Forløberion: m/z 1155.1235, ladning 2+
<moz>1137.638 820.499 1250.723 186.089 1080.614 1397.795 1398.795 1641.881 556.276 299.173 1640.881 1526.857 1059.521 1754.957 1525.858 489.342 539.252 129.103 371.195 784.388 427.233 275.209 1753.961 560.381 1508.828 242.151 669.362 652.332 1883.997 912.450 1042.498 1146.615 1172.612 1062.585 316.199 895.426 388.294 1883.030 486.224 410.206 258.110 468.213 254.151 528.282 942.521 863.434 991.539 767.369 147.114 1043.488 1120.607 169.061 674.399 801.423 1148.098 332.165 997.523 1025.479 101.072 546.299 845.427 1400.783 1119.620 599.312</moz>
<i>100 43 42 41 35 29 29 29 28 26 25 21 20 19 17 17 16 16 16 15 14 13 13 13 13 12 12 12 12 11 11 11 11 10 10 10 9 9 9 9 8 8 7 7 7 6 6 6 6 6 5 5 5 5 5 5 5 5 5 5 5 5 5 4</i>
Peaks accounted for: 147.114: y1 | 275.209: y2 | 388.294: y3 | 489.342: y4 | 560.381: y5 | 820.499: y7 | 1080.614: y9 | 1137.638: y10 | 1250.723: y11 | 1397.795: y12 | 1525.858: y13 | 1640.881: y14 | 1753.961: y15 | 1062.585: y18^2 | 186.089: b2 | 299.173: b3 | 427.233: b4 | 556.276: b5 | 669.362: b6 | 784.388: b7 | 912.450: b8 | 1059.521: b9 | 1172.612: b10 | 129.103: y1-H2O | 1119.620: y10-H2O | 1120.607: y10-NH3 | 1508.828: y13-NH3 | 997.523: y17-NH3^2 | 169.061: b2-NH3 | 410.206: b4-NH3 | 539.252: b5-NH3 | 652.332: b6-NH3 | 767.369: b7-NH3 | 895.426: b8-NH3 | 1042.498: b9-NH3 | 528.282: a5 | 1146.615: precursor-NH3^2 | 242.151: int(LQ) | 258.110: int(QE) | 332.165: int(PYA) | 371.195: int(LQE) | 486.224: int(QELD) | 546.299: int(PYATL) | 101.072: imm. Q | 1398.795: y12 13C | 1526.857: y13 13C | 1641.881: y14 13C | 1754.957: y15 13C
Top candidate: ANLQELDQFLGPYPYATLKK (prob. 99%)
From protein: Protein AAR2 homolog (AAR2, Q9Y312); Taxon: Homo sapiens

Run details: Species sampled: Homo sapiens. Recorded for this sample: extract: whole proteome; method: triplex SILAC (light/medium/heavy), basic reversed-phase fractionation, Q Exactive; silac mix: light DMSO, medium lenalidomide 1 uM, heavy lenalidomide 10 uM; fraction: 21. The protein sample was treated with trypsin for digestion. Fragmentation technique: HCD.